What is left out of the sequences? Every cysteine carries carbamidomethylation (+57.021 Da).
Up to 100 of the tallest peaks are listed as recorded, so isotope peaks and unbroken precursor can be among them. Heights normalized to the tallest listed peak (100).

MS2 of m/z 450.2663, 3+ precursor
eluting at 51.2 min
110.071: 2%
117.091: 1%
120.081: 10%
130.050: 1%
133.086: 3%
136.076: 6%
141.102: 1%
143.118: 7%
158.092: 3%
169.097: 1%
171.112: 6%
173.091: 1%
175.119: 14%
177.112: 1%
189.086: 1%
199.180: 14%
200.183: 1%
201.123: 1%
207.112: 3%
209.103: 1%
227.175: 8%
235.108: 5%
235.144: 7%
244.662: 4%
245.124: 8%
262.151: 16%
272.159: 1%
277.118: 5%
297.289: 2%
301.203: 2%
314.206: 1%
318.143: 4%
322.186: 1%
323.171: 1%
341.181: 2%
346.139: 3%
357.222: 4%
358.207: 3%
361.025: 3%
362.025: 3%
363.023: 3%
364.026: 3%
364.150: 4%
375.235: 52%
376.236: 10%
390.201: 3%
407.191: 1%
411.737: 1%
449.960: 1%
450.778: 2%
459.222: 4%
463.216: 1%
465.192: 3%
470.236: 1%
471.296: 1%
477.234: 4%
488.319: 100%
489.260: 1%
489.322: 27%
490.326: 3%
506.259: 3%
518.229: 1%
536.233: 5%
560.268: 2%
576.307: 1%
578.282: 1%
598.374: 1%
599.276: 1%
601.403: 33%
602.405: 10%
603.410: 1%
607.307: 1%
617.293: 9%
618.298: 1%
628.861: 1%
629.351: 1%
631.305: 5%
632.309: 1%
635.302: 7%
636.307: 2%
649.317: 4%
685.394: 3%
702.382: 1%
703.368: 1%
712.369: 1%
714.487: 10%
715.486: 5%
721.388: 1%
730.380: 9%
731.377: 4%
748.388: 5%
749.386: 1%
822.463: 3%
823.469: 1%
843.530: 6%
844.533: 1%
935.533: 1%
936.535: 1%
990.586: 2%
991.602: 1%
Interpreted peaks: 120.081 imm. F | 143.118 a2 | 158.092 y1-NH3 | 171.112 b2 | 173.091 internal-AT | 175.119 y1 | 189.086 internal-TS | 199.180 internal-LI-CO | 200.183 internal-LI-CO isotope | 201.123 internal-IS | 207.112 internal-SF-CO | 227.175 internal-LI | 235.108 internal-SF | 244.662 y4 2+ | 245.124 y2-NH3 | 262.151 y2 | 272.159 b3 | 277.118 internal-FE | 301.203 y5 2+ | 314.206 internal-IIS | 341.181 b4-H2O | 346.139 internal-SFE-H2O | 357.222 y3-H2O | 358.207 y3-NH3 | 364.150 internal-SFE | 375.235 y3 | 376.236 y3 isotope | 390.201 internal-FEL | 407.191 internal-ATSF | 471.296 y4-NH3 | 477.234 internal-SFEL | 488.319 y4 | 489.322 y4 isotope | 490.326 y4 2nd isotope | 506.259 b5 | 601.403 y5 | 602.405 y5 isotope | 603.410 y5 2nd isotope | 607.307 a6 | 617.293 b6-H2O | 618.298 b6-H2O isotope | 635.302 b6 | 636.307 b6 isotope | 714.487 y6 | 715.486 y6 isotope | 730.380 b7-H2O | 731.377 b7-H2O isotope | 748.388 b7 | 749.386 b7 isotope | 843.530 y7 | 844.533 y7 isotope
First choice: VATSFELIIISR
Probability: 99%
Other candidates: n/a
Modifications: none | Precursor mass error: +0.6 ppm | Matched intensity: 81% | Bond coverage: 9 of 11 | Protein: Solute carrier family 2, facilitated glucose transporter member 5 (SLC2A5, P22732) | Position in protein: 121-132 | Taxon: Homo sapiens | Measured neutral mass: 1347.777 Da | Order taken from the database: V1-A2, S4-F5

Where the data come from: Source organism: Homo sapiens. Digestion was done with trypsin. Acquired with HCD fragmentation.